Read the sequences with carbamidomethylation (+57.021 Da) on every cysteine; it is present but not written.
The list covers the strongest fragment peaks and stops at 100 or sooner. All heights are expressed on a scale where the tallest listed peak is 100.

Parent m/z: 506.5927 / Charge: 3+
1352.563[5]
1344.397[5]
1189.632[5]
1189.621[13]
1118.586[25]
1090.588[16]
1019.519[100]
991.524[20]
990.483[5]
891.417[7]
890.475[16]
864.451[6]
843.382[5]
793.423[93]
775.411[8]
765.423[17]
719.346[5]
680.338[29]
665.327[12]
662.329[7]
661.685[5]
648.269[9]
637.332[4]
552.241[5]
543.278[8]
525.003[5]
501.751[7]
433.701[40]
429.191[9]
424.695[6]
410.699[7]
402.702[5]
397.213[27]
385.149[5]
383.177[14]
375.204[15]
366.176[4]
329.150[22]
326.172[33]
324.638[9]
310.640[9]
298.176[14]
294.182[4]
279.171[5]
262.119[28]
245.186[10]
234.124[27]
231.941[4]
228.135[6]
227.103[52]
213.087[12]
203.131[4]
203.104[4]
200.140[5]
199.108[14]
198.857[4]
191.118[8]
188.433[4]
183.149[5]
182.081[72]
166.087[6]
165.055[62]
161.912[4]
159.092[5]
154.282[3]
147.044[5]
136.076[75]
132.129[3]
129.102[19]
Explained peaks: {"182.08": "y1 +Y", "329.15": "y2 +F", "543.28": "b5", "680.34": "b6 +H", "793.42": "b7 +L", "397.21": "b7^2", "890.48": "b8 +P", "1019.52": "b9 +E", "1118.59": "b10 +V", "1189.62": "b11 +A", "662.33": "b6-H2O", "775.41": "b7-H2O", "501.75": "b9-NH3^2", "765.42": "a7", "991.52": "a9", "1090.59": "a10", "199.11": "internal PE-CO", "227.10": "internal PE", "326.17": "internal PEV", "366.18": "internal LDH", "136.08": "Y immonium"}
Candidate peptides:
1) KGELDHLPEVAFY	very strong
PTMs: none
Chemical formula: C71H104N16O21
Theoretical neutral mass: 1516.7562 Da
Explained intensity: 59%
From protein: ATP synthase subunit beta, mitochondrial (atp-2, P46561)
Location: 505-517
Protein's organism: Caenorhabditis elegans

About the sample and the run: Sample species: Caenorhabditis elegans. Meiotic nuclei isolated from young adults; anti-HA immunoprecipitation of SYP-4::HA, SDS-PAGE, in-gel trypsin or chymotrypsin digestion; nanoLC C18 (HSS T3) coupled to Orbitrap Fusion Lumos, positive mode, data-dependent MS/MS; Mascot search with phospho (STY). Sample details: strain: syp-4::ha(ie29); gfp::cosa-1(meIs8); genotype: HA-tagged SYP-4, GFP-tagged COSA-1; material: meiotic nuclei from germline; time: young adult (48 hours after L1); medium: peptone-enriched nematode growth medium with E. coli OP50; treatment: bait: anti-HA antibody (SYP-4::HA); extract: anti-HA immunoprecipitation, in-gel digestion. Protease used: chymotrypsin.